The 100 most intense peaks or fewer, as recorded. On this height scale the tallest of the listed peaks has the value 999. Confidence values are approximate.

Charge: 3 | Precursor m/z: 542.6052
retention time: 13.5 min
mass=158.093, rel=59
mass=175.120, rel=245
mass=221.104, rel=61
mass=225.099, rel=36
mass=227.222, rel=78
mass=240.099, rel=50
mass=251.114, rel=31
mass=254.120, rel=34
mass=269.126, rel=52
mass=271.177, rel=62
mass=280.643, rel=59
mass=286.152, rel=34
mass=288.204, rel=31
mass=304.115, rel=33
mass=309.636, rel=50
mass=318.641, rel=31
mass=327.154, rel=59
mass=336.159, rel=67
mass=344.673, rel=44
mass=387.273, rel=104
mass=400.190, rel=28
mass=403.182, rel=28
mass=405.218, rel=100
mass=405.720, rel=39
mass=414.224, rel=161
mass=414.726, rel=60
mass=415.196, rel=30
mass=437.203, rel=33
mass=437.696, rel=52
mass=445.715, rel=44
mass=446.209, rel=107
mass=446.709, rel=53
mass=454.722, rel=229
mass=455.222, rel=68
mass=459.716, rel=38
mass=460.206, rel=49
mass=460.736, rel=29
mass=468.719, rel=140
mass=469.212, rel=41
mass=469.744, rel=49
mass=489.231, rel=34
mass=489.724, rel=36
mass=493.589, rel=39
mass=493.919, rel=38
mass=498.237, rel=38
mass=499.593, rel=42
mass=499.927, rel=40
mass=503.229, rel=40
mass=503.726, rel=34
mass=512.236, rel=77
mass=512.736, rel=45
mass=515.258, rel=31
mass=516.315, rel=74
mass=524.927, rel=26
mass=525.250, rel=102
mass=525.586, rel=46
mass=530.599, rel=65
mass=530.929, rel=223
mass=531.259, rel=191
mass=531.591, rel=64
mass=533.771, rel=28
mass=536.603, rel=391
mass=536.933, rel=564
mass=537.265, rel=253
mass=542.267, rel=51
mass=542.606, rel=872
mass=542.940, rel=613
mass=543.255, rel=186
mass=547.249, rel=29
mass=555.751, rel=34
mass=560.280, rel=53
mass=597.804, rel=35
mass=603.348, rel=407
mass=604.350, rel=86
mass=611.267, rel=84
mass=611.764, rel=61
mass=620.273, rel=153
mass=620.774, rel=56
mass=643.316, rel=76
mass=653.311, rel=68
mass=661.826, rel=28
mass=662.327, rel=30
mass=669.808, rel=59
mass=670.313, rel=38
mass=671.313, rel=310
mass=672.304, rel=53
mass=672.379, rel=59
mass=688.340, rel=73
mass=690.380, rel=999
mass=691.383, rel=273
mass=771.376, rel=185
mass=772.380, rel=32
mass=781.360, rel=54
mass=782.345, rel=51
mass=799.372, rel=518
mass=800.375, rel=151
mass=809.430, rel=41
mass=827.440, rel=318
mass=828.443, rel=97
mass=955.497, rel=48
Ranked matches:
1. EREQQQHSSEVLR [99%]
Mods: none
Theoretical neutral mass: 1624.7917 Da
Cleavages seen: 11 of 12
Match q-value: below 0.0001
Source protein: Eukaryotic translation initiation factor 4 gamma 1-like isoform X1 (eif4g1b, A0AC58HE06)
Protein positions: 1275-1287
Protein's organism: Danio rerio
Measured neutral mass: 1624.794 Da
Peak identities: y1 (175.120); y2 (288.204); y3 (387.273); y4 (516.315); y5 (603.348); y6 (690.380); y7 (827.440); y7(2+) (414.224); y8 (955.497); y12(3+) (499.593); b2 (286.152); b3 (415.196); b5 (671.313); b5(2+) (336.159); b6 (799.372); b6(2+) (400.190); b7(2+) (468.719); b8(2+) (512.236); b9(2+) (555.751); b10(2+) (620.273); b11(2+) (669.808); y1-NH3 (158.093); y2-NH3 (271.177); y7-H2O (809.430); y7-H2O(2+) (405.218); y8-NH3(2+) (469.744); y9-NH3(2+) (533.771); y10-NH3(2+) (597.804); y11-H2O(2+) (661.826); y11-NH3(2+) (662.327); b2-NH3 (269.126); b5-H2O(2+) (327.154); b6-H2O (781.360); b6-NH3 (782.345); b7-H2O(2+) (459.716); b7-NH3(2+) (460.206); b8-H2O(2+) (503.229); b10-H2O(2+) (611.267); a5 (643.316); a6 (771.376); parent-H2O(3+) (536.603); parent-NH3(3+) (536.933); parent(3+) (542.606); int. HS (225.099); int. SSE (304.115); int. SSEV (403.182); int. REQQ (542.267); y7-H2O(2+) isotope (405.720); y7(2+) isotope (414.726); y12(3+) isotope (499.927); b8-H2O(2+) isotope (503.726); b8(2+) isotope (512.736); parent-NH3(3+) isotope (537.265); parent(3+) isotope (542.940); y5 isotope (604.350); b10-H2O(2+) isotope (611.764); b10(2+) isotope (620.774); b11(2+) isotope (670.313); y6 isotope (691.383); a6 isotope (772.380); b6 isotope (800.375); y7 isotope (828.443)

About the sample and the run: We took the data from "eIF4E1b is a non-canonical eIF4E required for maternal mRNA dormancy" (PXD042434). The sample derives from Danio rerio. Digestion: trypsin. Fragmentation was done with HCD.